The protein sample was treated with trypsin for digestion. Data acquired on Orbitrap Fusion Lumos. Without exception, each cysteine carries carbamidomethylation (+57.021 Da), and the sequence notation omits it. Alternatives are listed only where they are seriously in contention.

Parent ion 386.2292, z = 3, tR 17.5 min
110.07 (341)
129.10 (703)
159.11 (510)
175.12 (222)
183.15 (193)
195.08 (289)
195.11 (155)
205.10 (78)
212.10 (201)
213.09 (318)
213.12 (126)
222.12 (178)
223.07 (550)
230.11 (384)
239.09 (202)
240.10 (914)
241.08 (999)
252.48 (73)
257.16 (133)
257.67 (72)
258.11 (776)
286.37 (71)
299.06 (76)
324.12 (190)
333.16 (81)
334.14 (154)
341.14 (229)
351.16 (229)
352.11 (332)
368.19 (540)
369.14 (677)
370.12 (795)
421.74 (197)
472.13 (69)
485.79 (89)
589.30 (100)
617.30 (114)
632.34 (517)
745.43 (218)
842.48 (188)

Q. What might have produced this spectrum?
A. SVKPLGGTNKR (prob. 99%)

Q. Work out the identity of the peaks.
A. 159.11 a2, 175.12 y1, 421.74 y8++, 485.79 y9++, 632.34 y6, 745.43 y7, 842.48 y8

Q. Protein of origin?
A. Prokaryotic RING finger family 4 (Fjoh_4747, A5FAM6), residues 434 to 444.

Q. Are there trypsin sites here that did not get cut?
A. Yes; the enzyme missed 1, after K10.